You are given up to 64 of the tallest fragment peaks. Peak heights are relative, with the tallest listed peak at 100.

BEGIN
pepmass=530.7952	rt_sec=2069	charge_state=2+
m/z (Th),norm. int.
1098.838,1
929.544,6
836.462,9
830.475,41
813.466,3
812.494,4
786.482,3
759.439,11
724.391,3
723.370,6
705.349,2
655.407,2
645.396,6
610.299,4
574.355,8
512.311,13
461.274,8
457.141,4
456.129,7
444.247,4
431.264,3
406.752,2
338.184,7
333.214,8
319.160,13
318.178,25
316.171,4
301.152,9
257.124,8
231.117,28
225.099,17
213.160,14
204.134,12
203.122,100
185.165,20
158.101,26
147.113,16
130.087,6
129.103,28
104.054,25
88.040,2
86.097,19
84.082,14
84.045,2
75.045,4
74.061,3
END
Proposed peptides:
1) MVANAIQSVK - 99%
Mods: none; Error: +1.1 ppm; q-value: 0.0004; Source protein: T-complex protein 1 subunit alpha (PF3D7_1132200, Q8II43); Species: Plasmodium falciparum; Measured neutral mass: 1059.576 Da; Stretches of unproven order: S8-V9
Assignments:
84.045  immonium Q-17
84.082  immonium K-17
86.097  immonium L/I
104.054  immonium M
129.103  y(1)-18
130.087  y(1)-17
147.113  y(1)
203.122  a(2)
231.117  b(2)
257.124  internal-ANA
333.214  y(3)
444.247  y(4)-17
461.274  y(4)
574.355  y(5)
645.396  y(6)
759.439  y(7)
830.475  y(8)
929.544  y(9)

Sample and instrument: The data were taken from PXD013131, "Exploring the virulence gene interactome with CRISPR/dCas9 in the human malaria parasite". The sample derives from Plasmodium falciparum 3D7. Conditions of this sample: strain: 3D7. The proteins underwent trypsin digestion. These are HCD spectra acquired on Q Exactive HF-X.